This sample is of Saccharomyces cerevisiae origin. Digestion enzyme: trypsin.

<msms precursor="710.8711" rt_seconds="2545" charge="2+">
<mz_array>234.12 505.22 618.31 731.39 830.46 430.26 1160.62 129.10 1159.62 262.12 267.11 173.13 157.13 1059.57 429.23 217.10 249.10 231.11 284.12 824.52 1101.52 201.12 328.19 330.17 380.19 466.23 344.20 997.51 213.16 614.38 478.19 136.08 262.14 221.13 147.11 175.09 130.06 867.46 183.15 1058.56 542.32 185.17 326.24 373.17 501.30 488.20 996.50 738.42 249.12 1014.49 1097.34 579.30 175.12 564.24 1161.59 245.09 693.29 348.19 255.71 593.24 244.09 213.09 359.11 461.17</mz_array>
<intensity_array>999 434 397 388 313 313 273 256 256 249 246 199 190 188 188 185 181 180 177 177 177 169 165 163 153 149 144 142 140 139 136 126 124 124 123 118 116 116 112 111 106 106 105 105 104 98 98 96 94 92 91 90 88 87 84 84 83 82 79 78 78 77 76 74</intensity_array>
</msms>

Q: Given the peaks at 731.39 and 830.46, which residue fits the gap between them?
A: It works out to 99.07, which fits valine (V) (residue mass 99.07).

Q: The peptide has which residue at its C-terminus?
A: K, that is, lysine.

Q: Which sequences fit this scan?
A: {"NFTDIVIINEDK": "firm"}

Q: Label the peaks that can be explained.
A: 147.11 [y1 +K], 262.14 [y2 +D], 505.22 [y4 +NE], 618.31 [y5 +I], 731.39 [y6 +I], 830.46 [y7 +V], 1058.56 [y9 +DI], 262.12 [b2 +NF], 478.19 [b4 +TD], 129.10 [y1-H2O], 373.17 [y3-H2O], 488.20 [y4-NH3], 245.09 [b2-NH3], 461.17 [b4-NH3], 234.12 [a2], 326.24 [int IVI], 328.19 [int DIV], 330.17 [int TDI], 429.23 [int TDIV]
Likely interfering peptide: TGPKALPDAVTIIEPKEEEPILAPSVK/4 at m/z 711.40, with 430.26 [y4], 501.30 [y5], 614.38 [y6], 824.52 [y8]